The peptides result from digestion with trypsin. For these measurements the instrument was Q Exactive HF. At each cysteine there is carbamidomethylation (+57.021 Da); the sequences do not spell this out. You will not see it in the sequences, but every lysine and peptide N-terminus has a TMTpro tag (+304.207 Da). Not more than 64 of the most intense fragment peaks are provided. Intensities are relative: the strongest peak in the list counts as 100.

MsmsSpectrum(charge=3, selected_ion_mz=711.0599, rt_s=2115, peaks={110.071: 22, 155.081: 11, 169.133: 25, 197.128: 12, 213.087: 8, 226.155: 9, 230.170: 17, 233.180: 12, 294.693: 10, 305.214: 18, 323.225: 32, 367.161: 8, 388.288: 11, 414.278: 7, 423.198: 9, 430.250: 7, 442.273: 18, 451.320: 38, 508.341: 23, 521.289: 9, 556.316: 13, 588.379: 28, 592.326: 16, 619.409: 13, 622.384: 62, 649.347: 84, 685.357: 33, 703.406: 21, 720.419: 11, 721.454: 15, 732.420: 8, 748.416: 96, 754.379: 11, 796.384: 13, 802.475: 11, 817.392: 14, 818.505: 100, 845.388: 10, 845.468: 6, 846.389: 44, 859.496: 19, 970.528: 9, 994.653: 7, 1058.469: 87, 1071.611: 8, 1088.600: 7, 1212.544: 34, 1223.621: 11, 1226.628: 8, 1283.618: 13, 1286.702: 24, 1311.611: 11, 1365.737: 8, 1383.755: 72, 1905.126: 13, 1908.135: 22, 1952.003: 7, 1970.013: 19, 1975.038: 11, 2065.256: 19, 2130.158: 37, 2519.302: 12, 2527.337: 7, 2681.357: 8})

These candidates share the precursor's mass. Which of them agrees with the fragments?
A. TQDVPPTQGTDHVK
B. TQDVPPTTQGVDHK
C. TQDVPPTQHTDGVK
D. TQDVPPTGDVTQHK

Answer: B

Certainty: 98%
Assigned peaks: 110.071 Imm-H, 294.693 y2(2+), 305.214 cleaved tag, 430.250 y5(2+), 451.320 y1, 588.379 y2, 649.347 b3, 703.406 y3, 720.419 a4, 748.416 b4, 802.475 y4, 845.468 b5, 859.496 y5, 970.528 y6-17, 1088.600 y7, 1286.702 y9, 1365.737 y10-18, 1383.755 y10
Likely co-fragmented peptide: HNECPDPGVPVNGK (3+, m/z 710.04): 508.341 y2, 556.316 b2, 622.384 y3, 685.357 b3, 721.454 y4, 818.505 y5, 845.388 b4